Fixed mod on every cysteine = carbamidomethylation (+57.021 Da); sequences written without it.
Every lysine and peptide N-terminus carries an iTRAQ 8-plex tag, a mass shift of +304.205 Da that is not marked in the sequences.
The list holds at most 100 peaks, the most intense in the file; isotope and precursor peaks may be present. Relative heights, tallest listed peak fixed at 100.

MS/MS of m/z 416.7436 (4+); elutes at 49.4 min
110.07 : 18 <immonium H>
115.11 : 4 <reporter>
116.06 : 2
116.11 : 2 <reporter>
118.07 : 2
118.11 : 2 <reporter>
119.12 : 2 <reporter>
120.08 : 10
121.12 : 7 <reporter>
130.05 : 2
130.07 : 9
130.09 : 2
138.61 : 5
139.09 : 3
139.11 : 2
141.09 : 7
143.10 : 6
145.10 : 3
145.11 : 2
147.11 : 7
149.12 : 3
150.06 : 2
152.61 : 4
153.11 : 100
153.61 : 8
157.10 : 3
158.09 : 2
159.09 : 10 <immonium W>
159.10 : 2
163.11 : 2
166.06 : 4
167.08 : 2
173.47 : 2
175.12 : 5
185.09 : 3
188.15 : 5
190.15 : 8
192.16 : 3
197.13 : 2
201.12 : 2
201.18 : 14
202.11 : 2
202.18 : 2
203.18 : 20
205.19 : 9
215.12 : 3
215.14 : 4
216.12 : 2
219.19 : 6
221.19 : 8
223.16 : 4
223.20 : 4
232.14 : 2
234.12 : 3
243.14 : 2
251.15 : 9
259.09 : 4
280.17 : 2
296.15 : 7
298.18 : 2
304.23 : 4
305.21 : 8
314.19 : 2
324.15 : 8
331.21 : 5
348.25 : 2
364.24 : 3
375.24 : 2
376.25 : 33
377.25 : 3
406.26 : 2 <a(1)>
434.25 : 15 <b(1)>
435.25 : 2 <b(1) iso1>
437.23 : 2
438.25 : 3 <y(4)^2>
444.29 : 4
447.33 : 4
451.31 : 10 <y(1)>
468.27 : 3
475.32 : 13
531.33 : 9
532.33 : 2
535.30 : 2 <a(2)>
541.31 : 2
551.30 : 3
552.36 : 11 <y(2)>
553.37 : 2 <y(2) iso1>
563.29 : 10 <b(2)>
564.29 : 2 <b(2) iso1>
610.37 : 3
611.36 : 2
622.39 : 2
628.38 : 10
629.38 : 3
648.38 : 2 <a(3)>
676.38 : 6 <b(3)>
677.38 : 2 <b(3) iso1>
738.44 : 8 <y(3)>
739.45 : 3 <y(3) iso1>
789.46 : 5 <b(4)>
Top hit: EELLHWTK (secure)
Observed mass: 1662.945 Da

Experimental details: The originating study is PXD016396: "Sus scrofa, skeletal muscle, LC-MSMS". Organism of origin: Sus scrofa domesticus. Muscle lysed in SDS/urea buffer with PMSF, reduced with TCEP, alkylated with iodoacetamide, trypsin digested, iTRAQ 8-plex labelled, pooled and fractionated; nano-LC-MS/MS on an Orbitrap instrument. The sample: run type: fraction series; strain: Duroc x Landrace x Large White crossbred; material: longissimus dorsi skeletal muscle; multiplexed diets: control (1.31% lysine), lysine deficiency (0.83% lysine), lysine rescue, pooled reference; fraction: 14. enzyme=trypsin. Fragmentation was carried out by HCD, with Orbitrap Fusion as the instrument.